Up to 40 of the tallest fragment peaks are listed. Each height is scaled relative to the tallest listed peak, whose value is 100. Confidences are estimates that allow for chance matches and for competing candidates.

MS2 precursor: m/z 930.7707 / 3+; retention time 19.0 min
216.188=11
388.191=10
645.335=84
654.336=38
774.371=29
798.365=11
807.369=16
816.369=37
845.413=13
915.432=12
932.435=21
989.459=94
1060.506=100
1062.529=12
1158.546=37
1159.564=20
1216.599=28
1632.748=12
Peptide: SSGRPGSAGSAGSVGSGGSAGVAGSAEPSGSAAR
Assignment confidence: strong, 90%
Modifications: none
Chemical formula: C108H180N40O47
Calculated monoisotopic mass: 2789.2925 Da
Error: -0.8 ppm
Share of listed intensity explained: 88%
Backbone bonds with an ion: 11 of 33
Precursor neutral mass: 2789.290 Da
Assignments: b4 (388.191); y7 (645.335); y8 (774.371); b21-H2O(2+) (807.369); b21(2+) (816.369); y9 (845.413); b11 (915.432); y10 (932.435); y11 (989.459); y12 (1060.506); b14 (1158.546); y13 (1159.564); y14 (1216.599); y20 (1632.748)

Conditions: organism=Frankia alni. Experimental condition: strain: ACN14a. Cleavage enzyme: trypsin. The instrument used was Q Exactive HF.